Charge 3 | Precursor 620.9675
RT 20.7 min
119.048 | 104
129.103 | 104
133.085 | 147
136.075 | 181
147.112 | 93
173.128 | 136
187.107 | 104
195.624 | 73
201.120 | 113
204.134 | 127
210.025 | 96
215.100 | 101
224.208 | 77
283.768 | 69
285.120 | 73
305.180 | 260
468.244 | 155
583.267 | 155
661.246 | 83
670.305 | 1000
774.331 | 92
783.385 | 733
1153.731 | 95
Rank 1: VDNYGELSSILSDYTGK (very strong)
Mass error: +1.0 ppm; Protein: NACHT domain-containing protein (DDB_G0293032, Q54CE3); Position in protein: 1532-1548; Taxon: Dictyostelium discoideum; Order not shown by the fragments: V1-D2, N3-I10
Fragment matches: y1-H2O (129.103) | immonium Y (136.075) | y1 (147.112) | a2 (187.107) | y2 (204.134) | b2 (215.100) | y3 (305.180) | y4 (468.244) | y5 (583.267) | b6-NH3 (661.246) | y6 (670.305) | b7-NH3 (774.331) | y7 (783.385)

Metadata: Species in the dataset: Dictyostelium discoideum and Salmonella enterica subsp. enterica serovar Typhimurium str. 14028S. The peptides come from proteins digested with trypsin. Instrument used: Q Exactive. Fragmentation used: HCD.